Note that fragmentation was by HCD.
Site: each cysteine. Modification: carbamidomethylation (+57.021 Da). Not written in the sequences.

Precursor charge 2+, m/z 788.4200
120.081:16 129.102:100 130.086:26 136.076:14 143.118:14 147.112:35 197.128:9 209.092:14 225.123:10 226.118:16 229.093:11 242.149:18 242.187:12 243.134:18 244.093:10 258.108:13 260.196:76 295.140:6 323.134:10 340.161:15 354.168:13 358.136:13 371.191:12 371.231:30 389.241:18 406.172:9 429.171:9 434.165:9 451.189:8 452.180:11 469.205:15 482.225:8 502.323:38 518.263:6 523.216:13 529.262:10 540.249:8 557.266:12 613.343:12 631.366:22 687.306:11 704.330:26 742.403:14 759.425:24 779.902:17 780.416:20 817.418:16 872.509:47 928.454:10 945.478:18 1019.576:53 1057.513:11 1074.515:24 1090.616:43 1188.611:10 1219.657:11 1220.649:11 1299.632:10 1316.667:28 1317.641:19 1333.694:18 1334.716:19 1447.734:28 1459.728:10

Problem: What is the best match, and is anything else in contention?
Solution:
1) KNNEAFLQELELK: very strong

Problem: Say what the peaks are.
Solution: F immonium 120.08, y1-18 129.10, y1-17 130.09, y1 147.11, int(EL-18) 225.12, b2-17 226.12, int(NN) 229.09, int(LQ) 242.15, y2-18 242.19, int(EL) 243.13, int(NE) 244.09, int(QE) 258.11, y2 260.20, b3-17 340.16, int(NNE) 358.14, int(LQE) 371.19, y3-18 371.23, y3 389.24, int(NNEA) 429.17, b4-17 469.21, y4 502.32, int(FLQE) 518.26, b5 557.27, y5 631.37, b6-17 687.31, b6 704.33, y6-17 742.40, y6 759.43, p-17(2+) 779.90, b7 817.42, y7 872.51, b8-17 928.45, b8 945.48, y8 1019.58, b9 1074.52, y9 1090.62, y10 1219.66, b11-17 1299.63, y11 1333.69, y12 1447.73